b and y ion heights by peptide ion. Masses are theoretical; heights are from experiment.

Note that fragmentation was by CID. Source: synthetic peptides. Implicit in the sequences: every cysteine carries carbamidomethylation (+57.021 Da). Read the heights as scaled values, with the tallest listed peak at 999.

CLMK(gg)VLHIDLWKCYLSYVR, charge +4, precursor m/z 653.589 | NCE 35
1088.556 = 20 <y8>
983.024 = 30 <y15++>
960.461 = 90 <y7>
933.490 = 40 <y14++>
906.460 = 10 <b13++>
876.948 = 60 <y13++>
859.453 = 20 <b6>
826.444 = 20 <b12++>
817.773 = 60 <y18+++>
808.419 = 160 <y12++>
800.430 = 100 <y6>
780.078 = 999 <y17+++>
780.056 = 30 <b17+++>
762.397 = 60 <b11++>
751.877 = 80 <y11++>
746.369 = 20 <b5>
736.398 = 310 <y16+++>
725.702 = 20 <b16+++>
696.691 = 40 <b15+++>
694.363 = 90 <y10++>
669.357 = 20 <b10++>
637.821 = 60 <y9++>
637.367 = 120 <y5>
622.663 = 50 <y14+++>
612.815 = 30 <b9++>
604.642 = 40 <b13+++>
584.968 = 180 <y13+++>
555.302 = 20 <b8++>
544.781 = 30 <y8++>
539.282 = 20 <y12+++>
524.283 = 150 <y4>
498.760 = 20 <b7++>
480.734 = 70 <y7++>
437.251 = 30 <y3>
405.162 = 40 <b3>
324.154 = 10 <b4++>
274.187 = 50 <y2>

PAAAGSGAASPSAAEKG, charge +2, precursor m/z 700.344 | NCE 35
1231.591 = 165 <y15>
1196.554 = 564 <b15>
1160.554 = 376 <y14>
1089.517 = 940 <y13>
1067.512 = 247 <b14>
1032.496 = 658 <y12>
996.474 = 71 <b13>
945.464 = 787 <y11>
925.437 = 82 <b12>
888.442 = 306 <y10>
838.405 = 35 <b11>
817.405 = 905 <y9>
746.368 = 999 <y8>
741.353 = 306 <b10>
662.828 = 118 <b16++>
659.336 = 976 <y7>
654.321 = 364 <b9>
651.818 = 423 <y16++>
616.299 = 165 <y15++>
583.283 = 188 <b8>
580.781 = 82 <y14++>
562.283 = 24 <y6>
516.751 = 35 <y12++>
512.246 = 35 <b7>
475.251 = 71 <y5>
473.235 = 47 <y11++>
455.225 = 364 <b6>
409.206 = 24 <y9++>
404.214 = 235 <y4>
373.688 = 24 <y8++>
368.193 = 94 <b5>
333.177 = 59 <y3>
311.171 = 200 <b4>
240.134 = 259 <b3>
204.134 = 106 <y2>

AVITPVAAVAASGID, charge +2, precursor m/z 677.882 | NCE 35
1221.720 = 37 <b14>
1108.636 = 148 <b13>
1071.568 = 222 <y12>
1051.615 = 111 <b12>
970.520 = 240 <y11>
964.583 = 148 <b11>
893.545 = 185 <b10>
873.468 = 19 <y10>
822.508 = 999 <b9>
774.399 = 167 <y9>
723.440 = 795 <b8>
703.362 = 259 <y8>
652.403 = 315 <b7>
632.325 = 869 <y7>
581.366 = 130 <b6>
533.257 = 832 <y6>
482.297 = 37 <b5>
462.219 = 111 <y5>
391.182 = 92 <y4>
385.245 = 167 <b4>
304.150 = 19 <y3>
284.197 = 55 <b3>
247.129 = 37 <y2>

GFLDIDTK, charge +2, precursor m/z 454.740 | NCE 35
762.367 = 20 <b7>
704.383 = 999 <y6>
661.319 = 70 <b6>
591.298 = 529 <y5>
546.292 = 50 <b5>
476.271 = 90 <y4>
433.208 = 190 <b4>
426.229 = 130 <y7++>
363.187 = 80 <y3>
352.695 = 70 <y6++>
318.181 = 240 <b3>
248.160 = 80 <y2>
205.097 = 380 <b2>

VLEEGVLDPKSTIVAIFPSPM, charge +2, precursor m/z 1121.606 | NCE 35
1996.100 = 40 <b19>
1812.015 = 669 <b17>
1664.947 = 999 <b16>
1615.876 = 40 <y15>
1551.863 = 130 <b15>
1502.792 = 90 <y14>
1480.826 = 180 <b14>
1387.765 = 230 <y13>
1381.757 = 80 <b13>
1268.673 = 20 <b12>
1167.626 = 10 <b11>
1080.594 = 30 <b10>
1075.586 = 30 <y10>
1072.071 = 30 <y20++>
1015.529 = 20 <y19++>
998.554 = 70 <b19++>
974.538 = 40 <y9>
955.038 = 40 <b18++>
952.499 = 10 <b9>
951.008 = 40 <y18++>
906.511 = 170 <b17++>
861.454 = 40 <y8>
857.976 = 20 <y16++>
855.446 = 170 <b8>
832.977 = 100 <b16++>
776.435 = 100 <b15++>
762.385 = 90 <y7>
740.419 = 80 <b7>
691.348 = 50 <y6>
627.335 = 50 <b6>
578.264 = 699 <y5>
528.266 = 20 <b5>
431.196 = 330 <y4>
334.143 = 20 <y3>

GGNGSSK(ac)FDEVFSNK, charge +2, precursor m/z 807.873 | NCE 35
1468.634 = 110 <b14>
1386.654 = 70 <y12>
1354.591 = 80 <b13>
1329.632 = 150 <y11>
1267.559 = 240 <b12>
1242.600 = 450 <y10>
1155.568 = 360 <y9>
1120.491 = 290 <b11>
1021.422 = 70 <b10>
985.463 = 999 <y8>
892.380 = 180 <b9>
838.394 = 529 <y7>
779.363 = 180 <y14++>
777.353 = 100 <b8>
750.852 = 130 <y13++>
734.821 = 30 <b14++>
723.367 = 280 <y6>
693.830 = 110 <y12++>
677.799 = 60 <b13++>
665.320 = 30 <y11++>
634.283 = 20 <b12++>
630.284 = 110 <b7>
621.804 = 20 <y10++>
594.325 = 400 <y5>
578.288 = 30 <y9++>
560.749 = 80 <b11++>
511.215 = 20 <b10++>
495.256 = 829 <y4>
493.235 = 10 <y8++>
460.179 = 60 <b6>
389.180 = 30 <b8++>
373.147 = 30 <b5>
348.188 = 290 <y3>
315.646 = 10 <b7++>
286.115 = 50 <b4>
261.156 = 50 <y2>

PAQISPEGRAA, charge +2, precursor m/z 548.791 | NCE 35
999.522 = 45 <y10>
928.485 = 159 <y9>
800.426 = 363 <y8>
723.367 = 68 <b7>
687.342 = 999 <y7>
600.310 = 931 <y6>
504.267 = 318 <b10++>
503.257 = 23 <y5>
500.265 = 45 <y10++>
497.272 = 386 <b5>
468.749 = 159 <b9++>
464.746 = 114 <y9++>
410.240 = 409 <b4>
374.215 = 159 <y4>
344.175 = 23 <y7++>
300.659 = 91 <y6++>
297.156 = 636 <b3>
169.097 = 45 <b2>

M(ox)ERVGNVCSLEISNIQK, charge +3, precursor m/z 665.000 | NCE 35
1191.604 = 35 <y10>
1162.534 = 24 <b10>
1049.450 = 24 <b9>
1031.573 = 59 <y9>
962.418 = 47 <b8>
944.541 = 82 <y8>
923.943 = 999 <b16++>
859.914 = 235 <b15++>
858.957 = 94 <y15++>
831.457 = 505 <y7>
803.372 = 82 <b14++>
802.388 = 59 <b7>
780.906 = 35 <y14++>
746.350 = 435 <b13++>
731.372 = 35 <y13++>
703.319 = 576 <b6>
702.414 = 646 <y6>
646.292 = 717 <b11++>
645.840 = 47 <y11++>
596.306 = 129 <y10++>
589.276 = 635 <b5>
581.771 = 411 <b10++>
532.255 = 59 <b4>
525.229 = 129 <b9++>
516.290 = 176 <y9++>
502.298 = 435 <y4>
481.713 = 94 <b8++>
472.774 = 176 <y8++>
433.186 = 35 <b3>
416.232 = 35 <y7++>
401.697 = 82 <b7++>
388.255 = 71 <y3>
352.163 = 47 <b6++>
277.085 = 12 <b2>
275.171 = 71 <y2>

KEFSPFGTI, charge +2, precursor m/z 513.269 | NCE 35
894.436 = 929 <b8>
793.388 = 210 <b7>
768.393 = 140 <y7>
736.366 = 360 <b6>
621.324 = 440 <y6>
589.298 = 50 <b5>
534.292 = 729 <y5>
492.245 = 699 <b4>
447.721 = 999 <b8++>
437.239 = 40 <y4>
405.213 = 450 <b3>
397.198 = 20 <b7++>
295.153 = 10 <b5++>
290.171 = 110 <y3>
258.145 = 30 <b2>
233.150 = 150 <y2>

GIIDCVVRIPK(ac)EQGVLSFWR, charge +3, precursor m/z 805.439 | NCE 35
1422.777 = 30 <b12>
1388.732 = 120 <y11>
1293.735 = 30 <b11>
1291.679 = 30 <y10>
1123.629 = 60 <b10>
1122.602 = 190 <y18++>
1121.574 = 180 <y9>
1120.598 = 260 <b19++>
1066.059 = 410 <y17++>
1027.559 = 559 <b18++>
1026.576 = 759 <b9>
1008.546 = 100 <y16++>
992.531 = 140 <y8>
954.025 = 639 <b17++>
928.531 = 130 <y15++>
913.492 = 330 <b8>
910.509 = 999 <b16++>
878.996 = 370 <y14++>
864.473 = 440 <y7>
853.967 = 859 <b15++>
829.462 = 649 <y13++>
775.922 = 450 <b13++>
757.391 = 170 <b7>
751.412 = 470 <y12++>
711.892 = 190 <b12++>
708.383 = 609 <y5>
694.870 = 679 <y11++>
658.323 = 80 <b6>
647.371 = 150 <b11++>
646.343 = 10 <y10++>
595.299 = 649 <y4>
562.318 = 30 <b10++>
561.291 = 10 <y9++>
559.254 = 30 <b5>
513.792 = 30 <b9++>
508.267 = 330 <y3>
496.769 = 20 <y8++>
457.250 = 70 <b8++>
399.224 = 10 <b4>
361.198 = 110 <y2>
284.197 = 20 <b3>

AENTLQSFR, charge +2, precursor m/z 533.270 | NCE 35
891.421 = 50 <b8>
865.453 = 450 <y7>
751.410 = 250 <y6>
744.352 = 100 <b7>
657.320 = 250 <b6>
650.362 = 500 <y5>
537.278 = 100 <y4>
497.751 = 100 <y8++>
433.230 = 350 <y7++>
416.178 = 200 <b4>
409.219 = 999 <y3>
322.187 = 250 <y2>
315.130 = 100 <b3>
201.087 = 150 <b2>
175.119 = 200 <y1>

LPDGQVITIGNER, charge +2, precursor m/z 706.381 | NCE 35
1298.670 = 20 <y12>
1237.642 = 30 <b12>
1201.617 = 200 <y11>
1108.600 = 10 <b11>
1086.590 = 220 <y10>
1029.569 = 80 <y9>
994.557 = 20 <b10>
937.535 = 100 <b9>
901.510 = 509 <y8>
824.451 = 70 <b8>
802.442 = 999 <y7>
723.404 = 110 <b7>
689.358 = 799 <y6>
649.839 = 739 <y12++>
610.320 = 340 <b6>
601.312 = 20 <y11++>
588.310 = 250 <y5>
511.251 = 130 <b5>
475.226 = 559 <y4>
418.204 = 50 <y3>
401.725 = 20 <y7++>
383.193 = 30 <b4>
326.171 = 50 <b3>
304.162 = 20 <y2>

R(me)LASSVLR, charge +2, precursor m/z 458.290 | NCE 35
745.457 = 440 <y7>
741.462 = 999 <b7>
632.373 = 400 <y6>
628.378 = 849 <b6>
561.336 = 120 <y5>
529.309 = 130 <b5>
474.303 = 40 <y4>
442.277 = 30 <b4>
387.271 = 430 <y3>
373.232 = 140 <y7++>
371.235 = 20 <b7++>
355.245 = 20 <b3>
288.203 = 50 <y2>
284.208 = 20 <b2>
265.158 = 10 <b5++>
175.119 = 609 <y1>